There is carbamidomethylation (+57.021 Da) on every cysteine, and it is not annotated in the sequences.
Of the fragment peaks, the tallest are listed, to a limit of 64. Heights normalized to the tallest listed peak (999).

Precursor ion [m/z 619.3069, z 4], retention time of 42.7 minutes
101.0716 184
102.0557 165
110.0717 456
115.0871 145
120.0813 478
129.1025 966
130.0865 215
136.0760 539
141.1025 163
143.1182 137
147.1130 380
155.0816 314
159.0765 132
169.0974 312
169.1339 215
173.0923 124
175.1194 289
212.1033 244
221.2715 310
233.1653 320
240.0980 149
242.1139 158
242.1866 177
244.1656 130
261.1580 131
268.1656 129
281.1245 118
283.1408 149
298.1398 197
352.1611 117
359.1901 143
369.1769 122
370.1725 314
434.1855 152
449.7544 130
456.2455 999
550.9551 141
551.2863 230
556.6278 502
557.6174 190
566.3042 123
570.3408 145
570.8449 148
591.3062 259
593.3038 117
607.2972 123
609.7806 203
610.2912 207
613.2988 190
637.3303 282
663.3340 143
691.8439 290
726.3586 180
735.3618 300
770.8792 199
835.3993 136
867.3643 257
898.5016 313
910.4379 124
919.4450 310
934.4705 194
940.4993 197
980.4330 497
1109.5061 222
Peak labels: imm(E) at 102.0557, imm(H) at 110.0717, y1-H2O at 129.1025, y1-NH3 at 130.0865, y1 at 147.1130, b3 at 212.1033, internal-SPG at 242.1139, internal-PGL at 268.1656, b4 at 283.1408, internal-PAE at 298.1398, b5-H2O at 352.1611, y3 at 359.1901, internal-PAEA at 369.1769, b5 at 370.1725, y4 at 456.2455, y11++ at 591.3062, y5 at 593.3038, y19+++ at 613.2988, b8 at 637.3303, y13++ at 663.3340, y14++ at 691.8439, y15-H2O++ at 726.3586, y15++ at 735.3618, y16++ at 770.8792, y17++ at 835.3993, y19-H2O++ at 910.4379, y19++ at 919.4450, b11 at 934.4705, y8 at 940.4993
Top hit: GGPASPGLPAEASGSGPGSPHLHPPDK, near certain
Mass error: -0.0 ppm | Explained intensity: 49% | Bond coverage: 15 of 26 | Organism: Homo sapiens

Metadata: The sample was sourced from Homo sapiens. Conditions of this sample: material: bladder tissue; method: LC-MS/MS, Q Exactive HF. Fragmentation by HCD.